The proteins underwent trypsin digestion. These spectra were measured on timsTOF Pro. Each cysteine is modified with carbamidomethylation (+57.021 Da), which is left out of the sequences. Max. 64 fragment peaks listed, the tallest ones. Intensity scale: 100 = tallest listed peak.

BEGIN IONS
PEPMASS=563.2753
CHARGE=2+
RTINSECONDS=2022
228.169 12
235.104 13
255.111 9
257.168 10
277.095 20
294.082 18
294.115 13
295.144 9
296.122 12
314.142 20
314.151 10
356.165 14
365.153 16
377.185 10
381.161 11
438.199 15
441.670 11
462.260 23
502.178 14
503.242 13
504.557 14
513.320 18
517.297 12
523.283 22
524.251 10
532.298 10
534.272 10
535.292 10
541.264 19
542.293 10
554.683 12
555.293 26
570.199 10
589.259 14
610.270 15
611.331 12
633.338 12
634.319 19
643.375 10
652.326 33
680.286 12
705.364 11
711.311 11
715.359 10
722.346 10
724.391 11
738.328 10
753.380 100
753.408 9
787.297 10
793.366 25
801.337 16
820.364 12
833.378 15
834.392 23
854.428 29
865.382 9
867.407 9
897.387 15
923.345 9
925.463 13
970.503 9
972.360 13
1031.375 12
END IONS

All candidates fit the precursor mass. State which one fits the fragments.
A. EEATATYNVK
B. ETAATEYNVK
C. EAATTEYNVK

Answer: C

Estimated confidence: confident, 99%
Marked peaks: 228.169 y2-H2O, 377.185 internal YNV, 523.283 y4, 634.319 y5-H2O, 652.326 y5, 753.380 y6, 854.428 y7, 925.463 y8